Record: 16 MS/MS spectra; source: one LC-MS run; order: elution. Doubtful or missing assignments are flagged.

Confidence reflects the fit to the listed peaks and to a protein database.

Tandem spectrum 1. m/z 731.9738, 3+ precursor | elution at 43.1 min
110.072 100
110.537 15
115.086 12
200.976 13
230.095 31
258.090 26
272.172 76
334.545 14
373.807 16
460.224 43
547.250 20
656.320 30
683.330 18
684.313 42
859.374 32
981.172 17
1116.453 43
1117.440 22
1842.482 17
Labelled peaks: imm. H 110.072 | internal-PC(cam)-CO 230.095 | internal-PC(cam) 258.090 | y2 272.172 | b2 460.224 | b3 547.250 | a4 656.320 | b4 684.313 | y7 859.374 | y9 1116.453
Proposed peptide: (tmt)-DN(deam)SHPC(cam)HPC(cam)PSC(cam)NEPR (0.90)
Formula: C84[13C]4H133N28[15N]O31S3
Calculated monoisotopic mass: 2192.8989 Da
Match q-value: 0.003
Order not shown by the fragments: D1-N2, P5-H7, P8-C9, P10-E14, P15-R16

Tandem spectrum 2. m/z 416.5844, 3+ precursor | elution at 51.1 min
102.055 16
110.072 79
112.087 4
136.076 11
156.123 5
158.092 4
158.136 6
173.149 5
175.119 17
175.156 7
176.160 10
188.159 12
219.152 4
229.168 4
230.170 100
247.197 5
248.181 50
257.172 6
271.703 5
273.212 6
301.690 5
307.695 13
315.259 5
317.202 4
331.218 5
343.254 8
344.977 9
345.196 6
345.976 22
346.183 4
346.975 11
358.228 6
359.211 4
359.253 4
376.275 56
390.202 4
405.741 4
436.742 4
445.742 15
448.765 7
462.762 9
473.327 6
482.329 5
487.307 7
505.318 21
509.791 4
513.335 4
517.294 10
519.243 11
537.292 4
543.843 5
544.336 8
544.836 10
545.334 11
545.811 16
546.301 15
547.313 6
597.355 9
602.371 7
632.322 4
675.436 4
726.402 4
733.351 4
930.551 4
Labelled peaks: imm. E 102.055 | cleaved tag 230.170 | y1-NH3 359.253 | y1 376.275 | b6++ 436.742 | y6++ 445.742 | b2 487.307
Proposed peptide: K(tmt)EGEQAK(tmt) (0.50)

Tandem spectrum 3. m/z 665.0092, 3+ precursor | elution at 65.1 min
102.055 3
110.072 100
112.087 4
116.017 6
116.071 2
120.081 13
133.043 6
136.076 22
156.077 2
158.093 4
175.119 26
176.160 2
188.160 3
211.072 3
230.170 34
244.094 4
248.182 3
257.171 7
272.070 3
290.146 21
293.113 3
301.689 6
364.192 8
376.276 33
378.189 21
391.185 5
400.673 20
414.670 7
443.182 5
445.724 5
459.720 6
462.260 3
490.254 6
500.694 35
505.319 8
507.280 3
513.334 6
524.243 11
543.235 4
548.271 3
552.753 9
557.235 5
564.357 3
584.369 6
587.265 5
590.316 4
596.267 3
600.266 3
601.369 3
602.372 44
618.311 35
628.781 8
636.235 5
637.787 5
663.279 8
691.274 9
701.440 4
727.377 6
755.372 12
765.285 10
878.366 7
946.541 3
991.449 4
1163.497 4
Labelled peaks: imm. E 102.055 | imm. H 110.072 | imm. C(cam) 133.043 | imm. Y 136.076 | cleaved tag 230.170 | internal-YE 293.113 | y3++ 301.689 | y1 376.276 | b4++ 378.189 | b5++ 459.720 | y2 505.319 | b6++ 524.243 | b7++ 552.753 | b8-H2O++ 587.265 | a3 590.316 | b8++ 596.267 | y3 602.372 | b3 618.311 | b9-H2O++ 637.787 | y4 701.440 | a4 727.377 | b4 755.372 | y7 946.541
Proposed peptide: (tmt)-C(cam)VQ(deam)HYEGSTVPEK(tmt) (0.55)

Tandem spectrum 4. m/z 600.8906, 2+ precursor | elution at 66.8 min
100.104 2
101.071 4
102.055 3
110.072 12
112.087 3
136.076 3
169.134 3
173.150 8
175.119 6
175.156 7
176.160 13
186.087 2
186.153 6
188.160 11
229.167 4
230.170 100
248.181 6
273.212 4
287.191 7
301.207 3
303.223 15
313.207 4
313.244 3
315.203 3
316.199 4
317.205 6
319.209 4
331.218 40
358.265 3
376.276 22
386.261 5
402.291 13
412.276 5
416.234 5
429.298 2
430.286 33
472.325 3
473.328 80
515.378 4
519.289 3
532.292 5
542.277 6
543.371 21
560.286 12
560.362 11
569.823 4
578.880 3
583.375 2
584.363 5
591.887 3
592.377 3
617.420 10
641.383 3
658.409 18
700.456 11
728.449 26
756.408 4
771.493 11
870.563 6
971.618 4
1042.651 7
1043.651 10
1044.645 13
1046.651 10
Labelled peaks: imm. Q 101.071 | internal-GQ 186.087 | cleaved tag 230.170 | a1 303.223 | b1 331.218 | y1-H2O 358.265 | y1 376.276 | a2 402.291 | b2-H2O 412.276 | b2 430.286 | y2 473.328 | a3 515.378 | b3 543.371 | y3-H2O 583.375 | y3-NH3 584.363 | prec-H2O++ 591.887 | prec-NH3++ 592.377 | y4-NH3 641.383 | y4 658.409 | a5 700.456 | b5 728.449 | y5 771.493 | y6 870.563
Proposed peptide: (tmt)-TVLGQPK(tmt) (0.98)
Formula: C49[13C]8H99N11[15N]2O14
Calculated monoisotopic mass: 1199.7644 Da
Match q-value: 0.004
Order not shown by the fragments: G4-Q5

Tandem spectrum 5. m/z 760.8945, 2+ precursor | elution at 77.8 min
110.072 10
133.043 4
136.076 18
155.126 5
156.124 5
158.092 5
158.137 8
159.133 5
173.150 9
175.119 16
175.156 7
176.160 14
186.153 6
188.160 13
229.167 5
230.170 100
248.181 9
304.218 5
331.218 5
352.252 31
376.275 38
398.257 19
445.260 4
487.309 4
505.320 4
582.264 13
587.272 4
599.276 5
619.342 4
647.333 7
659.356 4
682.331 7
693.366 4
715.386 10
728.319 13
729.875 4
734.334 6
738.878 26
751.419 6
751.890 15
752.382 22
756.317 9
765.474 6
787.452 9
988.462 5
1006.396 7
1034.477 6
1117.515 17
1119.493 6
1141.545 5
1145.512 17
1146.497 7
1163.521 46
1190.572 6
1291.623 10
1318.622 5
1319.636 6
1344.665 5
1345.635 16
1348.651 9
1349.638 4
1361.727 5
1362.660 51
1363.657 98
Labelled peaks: imm. C(cam) 133.043 | cleaved tag 230.170 | b1 331.218 | y1 376.275 | b2 445.260 | b4 734.334 | prec-H2O++ 751.890 | prec-NH3++ 752.382 | y4 787.452 | a7 1117.515 | b7 1145.512 | y7 1190.572
Proposed peptide: (tmt)-TNC(cam)ELFEK(tmt) and a sodium ion in place of a proton (+21.982 Da), position not fixed by the fragments (0.35)

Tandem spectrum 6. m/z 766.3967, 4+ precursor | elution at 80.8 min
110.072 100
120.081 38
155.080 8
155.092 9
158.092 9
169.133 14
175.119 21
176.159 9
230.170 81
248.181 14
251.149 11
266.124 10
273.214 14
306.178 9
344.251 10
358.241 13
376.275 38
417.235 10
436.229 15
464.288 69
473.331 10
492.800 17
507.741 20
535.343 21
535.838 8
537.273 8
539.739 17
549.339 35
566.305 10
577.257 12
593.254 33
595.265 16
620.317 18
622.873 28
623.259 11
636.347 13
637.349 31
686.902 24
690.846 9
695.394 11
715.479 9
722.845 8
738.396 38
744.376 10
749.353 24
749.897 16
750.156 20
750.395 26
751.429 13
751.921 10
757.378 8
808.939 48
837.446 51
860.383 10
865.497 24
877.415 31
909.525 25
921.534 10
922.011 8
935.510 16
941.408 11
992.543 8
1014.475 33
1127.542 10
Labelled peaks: imm. H 110.072 | imm. F 120.081 | internal-GP 155.080 | y1-NH3 158.092 | y1 175.119 | cleaved tag 230.170 | internal-IH 251.149 | internal-HQ 266.124 | b2++ 358.241 | y4 436.229 | b4++ 464.288 | b5++ 492.800 | y9-CH4SO++ 507.741 | y5 537.273 | y9++ 539.739 | b6++ 549.339 | y6-CH4SO 620.317 | b7++ 622.873 | b8++ 686.902 | b2 715.479 | y13++ 722.845 | y7-CH4SO 749.353 | prec-CH4SO++++ 749.897 | b9++ 751.429 | b10++ 808.939 | b11++ 837.446 | y8-CH4SO 877.415 | b13++ 935.510 | y8 941.408 | y9-CH4SO 1014.475
Proposed peptide: (tmt)-QK(tmt)PDGIFQEDGPVIHQEM(ox)TGGFR picked at isotope +2 (0.98)
Formula: C129[13C]8H212N34[15N]2O41S
Calculated monoisotopic mass: 3059.5540 Da
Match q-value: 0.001
Taxon: Canis lupus
Order not shown by the fragments: Q1-K2, P3-D4, P12-V13, Q16-M18, G20-F22

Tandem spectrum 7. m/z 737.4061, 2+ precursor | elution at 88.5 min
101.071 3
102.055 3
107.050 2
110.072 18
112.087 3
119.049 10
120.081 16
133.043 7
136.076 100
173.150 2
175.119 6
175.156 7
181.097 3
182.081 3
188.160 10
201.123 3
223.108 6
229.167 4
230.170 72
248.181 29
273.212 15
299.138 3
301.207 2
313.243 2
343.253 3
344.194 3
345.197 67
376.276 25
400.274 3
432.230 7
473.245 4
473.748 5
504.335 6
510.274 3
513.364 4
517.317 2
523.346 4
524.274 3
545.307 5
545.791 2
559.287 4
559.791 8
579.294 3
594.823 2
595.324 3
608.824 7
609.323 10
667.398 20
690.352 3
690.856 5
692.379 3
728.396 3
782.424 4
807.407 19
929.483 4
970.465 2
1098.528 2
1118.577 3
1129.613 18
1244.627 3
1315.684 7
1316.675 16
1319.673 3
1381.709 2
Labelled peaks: imm. Q 101.071 | imm. F 120.081 | imm. Y 136.076 | internal-SL 201.123 | cleaved tag 230.170 | b1 345.197 | y1 376.276 | b2 432.230 | y2 504.335 | a3 517.317 | b3 545.307 | y3 667.398 | b4 692.379 | prec-H2O++ 728.396 | y4 782.424 | b5 807.407 | y5 929.483 | b6 970.465 | b7 1098.528 | y7 1129.613
Proposed peptide: (tmt)-N(deam)SLFDYQK(tmt) (0.99)
Formula: C62[13C]8H106N12[15N]2O20
Calculated monoisotopic mass: 1472.7917 Da
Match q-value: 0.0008
Taxon: Canis lupus
Order not shown by the fragments: none

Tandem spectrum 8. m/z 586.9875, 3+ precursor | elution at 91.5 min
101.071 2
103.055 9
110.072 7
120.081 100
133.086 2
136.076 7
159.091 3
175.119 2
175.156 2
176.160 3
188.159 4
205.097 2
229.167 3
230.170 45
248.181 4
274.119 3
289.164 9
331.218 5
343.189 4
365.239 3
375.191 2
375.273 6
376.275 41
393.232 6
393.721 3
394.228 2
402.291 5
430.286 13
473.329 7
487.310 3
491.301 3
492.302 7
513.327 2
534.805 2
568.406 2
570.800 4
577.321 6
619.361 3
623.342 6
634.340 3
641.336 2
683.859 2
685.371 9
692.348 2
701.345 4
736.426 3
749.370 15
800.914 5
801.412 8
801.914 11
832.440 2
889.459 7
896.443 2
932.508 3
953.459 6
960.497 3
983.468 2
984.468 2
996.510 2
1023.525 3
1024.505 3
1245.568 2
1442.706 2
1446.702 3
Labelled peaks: imm. Q 101.071 | imm. Y 136.076 | cleaved tag 230.170 | a1 365.239 | y1 376.275 | b1 393.232 | y2 491.301 | b2 492.302 | y3 619.361 | b3 623.342 | y10++ 683.859 | b4 736.426 | y7 1023.525
Proposed peptide: (tmt)-YVMLPVADQDK(tmt) and a sodium ion in place of a proton (+21.982 Da), position not fixed by the fragments (0.90)

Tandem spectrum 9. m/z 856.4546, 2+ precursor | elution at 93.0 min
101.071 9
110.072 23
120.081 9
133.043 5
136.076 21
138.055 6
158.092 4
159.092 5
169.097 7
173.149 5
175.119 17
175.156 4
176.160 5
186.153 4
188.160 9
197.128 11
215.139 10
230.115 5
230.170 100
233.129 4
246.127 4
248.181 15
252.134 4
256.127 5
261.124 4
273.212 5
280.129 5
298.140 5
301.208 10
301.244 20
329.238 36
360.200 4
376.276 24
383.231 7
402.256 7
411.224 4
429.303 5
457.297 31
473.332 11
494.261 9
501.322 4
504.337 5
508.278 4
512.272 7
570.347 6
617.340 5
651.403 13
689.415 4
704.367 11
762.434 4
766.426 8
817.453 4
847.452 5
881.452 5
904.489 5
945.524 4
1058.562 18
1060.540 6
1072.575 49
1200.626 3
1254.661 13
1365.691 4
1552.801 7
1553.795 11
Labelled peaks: imm. H 110.072 | imm. F 120.081 | imm. C(cam) 133.043 | imm. Y 136.076 | y1-NH3 158.092 | y1 175.119 | cleaved tag 230.170 | a1 273.212 | b1 301.208 | b2 402.256 | a3 473.332 | b3 501.322 | b5 762.434
Proposed peptide: (tmt)-ATVFNYLSHC(cam)IR picked at isotope +2 (0.35)

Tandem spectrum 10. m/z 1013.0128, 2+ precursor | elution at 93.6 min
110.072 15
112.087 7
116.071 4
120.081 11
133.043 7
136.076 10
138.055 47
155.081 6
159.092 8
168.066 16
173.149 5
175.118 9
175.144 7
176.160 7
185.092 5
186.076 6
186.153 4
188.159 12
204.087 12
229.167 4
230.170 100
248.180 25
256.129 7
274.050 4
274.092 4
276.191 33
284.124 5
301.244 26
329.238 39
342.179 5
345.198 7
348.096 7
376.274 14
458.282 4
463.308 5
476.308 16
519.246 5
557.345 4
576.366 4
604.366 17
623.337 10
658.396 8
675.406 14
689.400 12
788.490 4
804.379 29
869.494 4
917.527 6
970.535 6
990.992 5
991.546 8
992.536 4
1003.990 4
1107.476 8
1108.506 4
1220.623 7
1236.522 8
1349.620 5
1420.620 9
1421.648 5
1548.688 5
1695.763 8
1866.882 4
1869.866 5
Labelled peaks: imm. R-NH3 112.087 | imm. F 120.081 | imm. C(cam) 133.043 | y1 175.118 | cleaved tag 230.170 | a1 301.244 | b1 329.238 | b2 476.308 | a3 576.366 | b3 604.366 | b4 675.406 | b5 788.490 | y9 804.379 | b6 917.527 | prec-NH3++ 1003.990 | y12 1107.476 | b9 1220.623 | y13 1236.522 | y14 1349.620 | y15 1420.620 | y16 1548.688 | y17 1695.763
Proposed peptide: (tmt)-VFQALETSDLGC(cam)GAGGGR picked at isotope +1 (0.90)
Formula: C82[13C]4H139N24[15N]O29S
Calculated monoisotopic mass: 2022.9996 Da
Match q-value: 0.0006
Order not shown by the fragments: T7-D9, L10-G17

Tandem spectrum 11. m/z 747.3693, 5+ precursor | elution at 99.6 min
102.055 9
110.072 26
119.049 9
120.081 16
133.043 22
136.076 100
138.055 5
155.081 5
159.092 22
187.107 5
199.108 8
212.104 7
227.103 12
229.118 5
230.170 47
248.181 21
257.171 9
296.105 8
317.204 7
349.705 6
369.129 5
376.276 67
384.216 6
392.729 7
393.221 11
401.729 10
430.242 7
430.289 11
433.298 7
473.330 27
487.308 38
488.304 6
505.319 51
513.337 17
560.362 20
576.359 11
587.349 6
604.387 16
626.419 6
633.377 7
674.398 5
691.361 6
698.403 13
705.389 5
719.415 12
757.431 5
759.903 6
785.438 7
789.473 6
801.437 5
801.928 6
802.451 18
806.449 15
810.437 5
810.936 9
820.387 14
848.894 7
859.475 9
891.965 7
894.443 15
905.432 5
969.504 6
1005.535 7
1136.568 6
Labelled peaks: imm. E 102.055 | imm. H 110.072 | imm. C(cam) 133.043 | imm. Y 136.076 | internal-GP 155.081 | internal-PN 212.104 | internal-DL 229.118 | cleaved tag 230.170 | b1 317.204 | y1 376.276 | b2 430.289 | b3 487.308 | y2 505.319 | y3 604.387 | b5 698.403 | y4 719.415 | b6 785.438 | y5 806.449 | y6 969.504
Proposed peptide: (tmt)-SLGPNSC(cam)SANGPGLYLIHGSDLYC(cam)YSDVEK(tmt) picked at isotope +1 (0.65) / (tmt)-SLGPNSC(cam)SAN(deam)GPGLYLIHGSDLYC(cam)YSDVEK(tmt) (0.20)
Taxon: Canis lupus

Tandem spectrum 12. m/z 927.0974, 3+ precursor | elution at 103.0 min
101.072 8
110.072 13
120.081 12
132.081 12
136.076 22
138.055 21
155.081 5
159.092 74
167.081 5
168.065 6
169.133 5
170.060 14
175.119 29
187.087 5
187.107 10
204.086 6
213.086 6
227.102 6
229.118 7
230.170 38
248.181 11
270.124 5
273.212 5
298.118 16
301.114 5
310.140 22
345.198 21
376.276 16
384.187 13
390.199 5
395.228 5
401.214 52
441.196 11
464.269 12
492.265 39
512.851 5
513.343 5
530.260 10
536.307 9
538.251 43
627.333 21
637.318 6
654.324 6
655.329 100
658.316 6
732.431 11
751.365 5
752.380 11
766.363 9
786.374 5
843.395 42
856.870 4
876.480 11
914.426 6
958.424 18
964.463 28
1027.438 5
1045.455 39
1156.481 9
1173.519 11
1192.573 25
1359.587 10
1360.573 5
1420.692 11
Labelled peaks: imm. Q 101.072 | imm. F 120.081 | imm. Y 136.076 | imm. W 159.092 | y1 175.119 | internal-PD 213.086 | internal-EP 227.102 | internal-DI 229.118 | cleaved tag 230.170 | internal-N(deam)GQ 301.114 | internal-PPD 310.140 | b1 345.198 | y3-NH3 384.187 | y3 401.214 | internal-PDID 441.196 | a2 464.269 | b2 492.265 | y4 530.260 | internal-PPDID 538.251 | a3 627.333 | b3-H2O 637.318 | b3 655.329 | y5 658.316 | b4 752.380 | y6 786.374 | y7 843.395 | y8 958.424 | b6 964.463 | y9-H2O 1027.438 | y9 1045.455 | y10-NH3 1156.481 | y10 1173.519 | b8 1192.573 | y11 1359.587 | b10 1420.692
Proposed peptide: (tmt)-DFYPPDIDVEWQSN(deam)GQQEPER (0.99)
Formula: C120[13C]4H176N29[15N]O43
Calculated monoisotopic mass: 2778.2612 Da
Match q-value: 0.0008
Order not shown by the fragments: P5-D6, I7-D8, V9-E10, P19-E20

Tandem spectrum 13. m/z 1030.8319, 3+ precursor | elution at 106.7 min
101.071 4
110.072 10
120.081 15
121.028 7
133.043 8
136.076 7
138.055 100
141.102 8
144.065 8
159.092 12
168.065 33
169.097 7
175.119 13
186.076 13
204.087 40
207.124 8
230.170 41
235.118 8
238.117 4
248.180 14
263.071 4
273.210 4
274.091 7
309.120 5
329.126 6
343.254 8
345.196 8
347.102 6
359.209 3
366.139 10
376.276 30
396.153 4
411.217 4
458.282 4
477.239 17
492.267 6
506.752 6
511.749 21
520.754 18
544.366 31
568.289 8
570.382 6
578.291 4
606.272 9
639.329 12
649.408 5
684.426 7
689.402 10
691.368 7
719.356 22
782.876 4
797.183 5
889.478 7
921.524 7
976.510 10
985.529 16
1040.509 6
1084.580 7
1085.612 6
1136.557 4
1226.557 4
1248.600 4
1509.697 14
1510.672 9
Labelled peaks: imm. Q 101.071 | imm. H 110.072 | imm. F 120.081 | imm. C(cam) 133.043 | imm. Y 136.076 | imm. W 159.092 | y1 175.119 | cleaved tag 230.170 | internal-PAC(cam) 329.126 | b1 359.209 | b6++ 477.239 | b7-H2O++ 511.749 | b7++ 520.754 | b8-H2O++ 568.289 | a3 578.291 | b3 606.272 | b4 719.356 | b7 1040.509 | y10 1226.557 | y12 1509.697
Proposed peptide: (tmt)-EC(cam)SLPHSIPAC(cam)VPWSSYLFQPNDR picked at isotope +1 (0.70)

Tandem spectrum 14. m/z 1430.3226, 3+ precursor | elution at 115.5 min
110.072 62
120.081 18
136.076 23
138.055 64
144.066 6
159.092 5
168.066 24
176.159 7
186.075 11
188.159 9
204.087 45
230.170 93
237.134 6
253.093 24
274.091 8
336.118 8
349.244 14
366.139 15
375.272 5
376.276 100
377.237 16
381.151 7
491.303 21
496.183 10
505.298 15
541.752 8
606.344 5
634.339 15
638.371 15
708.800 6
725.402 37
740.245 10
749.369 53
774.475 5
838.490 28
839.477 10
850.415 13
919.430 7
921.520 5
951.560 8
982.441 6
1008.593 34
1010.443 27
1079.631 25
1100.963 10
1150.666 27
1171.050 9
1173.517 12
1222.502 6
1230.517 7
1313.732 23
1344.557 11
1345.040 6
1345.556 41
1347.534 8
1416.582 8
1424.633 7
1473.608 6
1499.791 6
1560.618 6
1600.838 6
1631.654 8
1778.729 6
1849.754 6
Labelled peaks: imm. H 110.072 | imm. F 120.081 | imm. Y 136.076 | imm. W 159.092 | cleaved tag 230.170 | internal-VH 237.134 | internal-HD 253.093 | internal-YGD 336.118 | a1 349.244 | y1 376.276 | b1 377.237 | internal-HDQ 381.151 | y2 491.303 | b2 505.298 | a3 606.344 | b3 634.339 | y3 638.371 | y4 725.402 | b4 749.369 | y5 838.490 | b5 850.415 | y6 951.560 | y7 1008.593 | b6 1010.443 | y8 1079.631 | b18++ 1100.963 | y9 1150.666 | b7 1173.517 | b20++ 1222.502 | b8 1230.517 | y10 1313.732 | b22++ 1344.557 | b9 1345.556 | b10 1416.582 | b11 1473.608 | y11 1499.791 | b12 1560.618 | y12 1600.838 | b13 1631.654 | b14 1778.729 | b15 1849.754
Proposed peptide: (tmt)-FQEDTC(cam)YGDAGSAFAVHDQDEDTWYAAGILSFDK(tmt) picked at isotope +1 (0.80) / (tmt)-FQEDTC(cam)YGDAGSAFAVHDQ(deam)DEDTWYAAGILSFDK(tmt) (0.10)

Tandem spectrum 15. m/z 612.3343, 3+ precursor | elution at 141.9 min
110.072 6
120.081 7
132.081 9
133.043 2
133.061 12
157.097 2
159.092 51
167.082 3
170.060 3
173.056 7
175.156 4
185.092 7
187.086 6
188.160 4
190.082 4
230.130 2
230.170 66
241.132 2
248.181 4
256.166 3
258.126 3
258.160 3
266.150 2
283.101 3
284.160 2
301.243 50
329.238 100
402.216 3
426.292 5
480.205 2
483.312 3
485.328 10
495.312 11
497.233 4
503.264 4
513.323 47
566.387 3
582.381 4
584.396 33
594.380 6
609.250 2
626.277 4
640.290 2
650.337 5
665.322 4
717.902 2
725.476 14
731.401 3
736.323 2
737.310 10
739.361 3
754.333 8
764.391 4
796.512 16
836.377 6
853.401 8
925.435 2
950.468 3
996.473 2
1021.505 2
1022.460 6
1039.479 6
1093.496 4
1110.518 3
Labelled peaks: none
Proposed peptide: no reliable match

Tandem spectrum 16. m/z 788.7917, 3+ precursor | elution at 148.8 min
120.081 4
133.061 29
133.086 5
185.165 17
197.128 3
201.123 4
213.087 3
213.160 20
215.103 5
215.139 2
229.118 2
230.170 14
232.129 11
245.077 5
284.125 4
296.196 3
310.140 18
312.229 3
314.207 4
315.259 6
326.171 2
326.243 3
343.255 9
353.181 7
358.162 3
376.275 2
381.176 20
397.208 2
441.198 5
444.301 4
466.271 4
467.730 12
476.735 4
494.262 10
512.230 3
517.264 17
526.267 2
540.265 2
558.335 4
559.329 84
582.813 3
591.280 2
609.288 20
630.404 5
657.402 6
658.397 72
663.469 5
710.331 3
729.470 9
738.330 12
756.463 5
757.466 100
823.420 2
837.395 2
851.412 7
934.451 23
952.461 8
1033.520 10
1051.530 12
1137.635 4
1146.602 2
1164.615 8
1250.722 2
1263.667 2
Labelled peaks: y1 133.061 | internal-VL-CO 185.165 | internal-VP 197.128 | internal-TV 201.123 | internal-PD 213.087 | internal-VL 213.160 | y2-NH3 215.103 | internal-LT 215.139 | internal-ID 229.118 | cleaved tag 230.170 | y2 232.129 | internal-DE 245.077 | internal-PDA 284.125 | internal-VVP 296.196 | internal-PPD 310.140 | internal-VLV 312.229 | internal-LTV 314.207 | a1 315.259 | internal-LVL 326.243 | b1 343.255 | internal-IDE 358.162 | internal-PPDA 381.176 | internal-PDAI 397.208 | b2 444.301 | internal-PPDAI 494.262 | b3 559.329 | internal-PPDAID 609.288 | a4 630.404 | b4 658.397 | a5 729.470 | b5 757.466 | b9 1137.635 | b10 1250.722
Proposed peptide: (tmt)-ITDVVPPDAIDELTVLVLVN (0.90)
Formula: C105[13C]4H183N22[15N]O34
Calculated monoisotopic mass: 2363.3402 Da
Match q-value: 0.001
Order not shown by the fragments: P6-A9, D11-L18

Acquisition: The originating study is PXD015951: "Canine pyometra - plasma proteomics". The specimen is from Canis lupus familiaris. Plasma proteome profiles of dogs with pyometra, a uterine inflammatory disease from secondary bacterial infection, were compared with clinically healthy dogs. Six healthy and six affected bitches were analysed with TMT sixplex labelling, with a pooled internal standard in each set. Conditions of this sample: material: blood plasma. The enzyme used for digestion was trypsin. Measurements were performed with Q Exactive Plus as the instrument.